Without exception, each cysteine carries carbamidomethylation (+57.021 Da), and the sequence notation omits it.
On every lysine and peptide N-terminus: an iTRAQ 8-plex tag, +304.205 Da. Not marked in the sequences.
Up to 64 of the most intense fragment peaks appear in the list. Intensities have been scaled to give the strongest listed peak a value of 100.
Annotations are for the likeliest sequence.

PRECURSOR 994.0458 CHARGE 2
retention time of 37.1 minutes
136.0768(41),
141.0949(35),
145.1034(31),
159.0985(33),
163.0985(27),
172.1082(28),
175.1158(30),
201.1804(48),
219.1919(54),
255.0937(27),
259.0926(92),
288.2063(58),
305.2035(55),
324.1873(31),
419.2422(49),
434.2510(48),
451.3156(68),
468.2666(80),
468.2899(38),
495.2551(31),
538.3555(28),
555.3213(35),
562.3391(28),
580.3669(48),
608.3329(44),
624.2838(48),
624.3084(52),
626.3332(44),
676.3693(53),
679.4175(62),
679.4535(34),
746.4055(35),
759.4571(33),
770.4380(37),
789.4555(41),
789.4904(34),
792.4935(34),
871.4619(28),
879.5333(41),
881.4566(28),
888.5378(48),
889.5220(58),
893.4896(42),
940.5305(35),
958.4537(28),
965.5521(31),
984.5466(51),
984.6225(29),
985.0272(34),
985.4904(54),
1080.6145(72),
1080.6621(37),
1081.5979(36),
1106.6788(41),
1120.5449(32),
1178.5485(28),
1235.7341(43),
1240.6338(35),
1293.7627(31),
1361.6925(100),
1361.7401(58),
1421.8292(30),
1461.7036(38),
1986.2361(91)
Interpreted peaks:
m/z 175.1158: y1+ +R
m/z 746.4055: y7+
m/z 893.4896: y8+ +F
m/z 1361.6925: y12+
m/z 468.2666: b1+ +Y
m/z 626.3332: b3+ +SA
m/z 624.3084: y11-NH3++
m/z 608.3329: b3-H2O+
m/z 985.0272: parent-H2O++
m/z 985.4904: parent-NH3++
m/z 136.0768: immonium Y
Best candidate: YSAPIEEFGNTLVSR
Match probability: 0.90
Modifications: only the fixed ones
Elemental formula: C82[13C]7H139N22[15N]O28
Monoisotopic mass: 1986.0365 Da
Error: +20.4 ppm
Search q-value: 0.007
Stretches of unproven order: S2-A3, P4-E7, G9-S14

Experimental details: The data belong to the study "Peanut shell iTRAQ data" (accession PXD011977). The sample comes from Arachis hypogaea. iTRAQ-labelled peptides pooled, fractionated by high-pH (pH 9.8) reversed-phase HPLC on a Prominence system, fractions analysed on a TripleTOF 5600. Sample conditions: run type: fraction series; material: shell; extract: high-pH reversed-phase peptide fraction; itraq channels: mixed treatment conditions. The digestion used trypsin. These spectra were measured on TripleTOF 5600.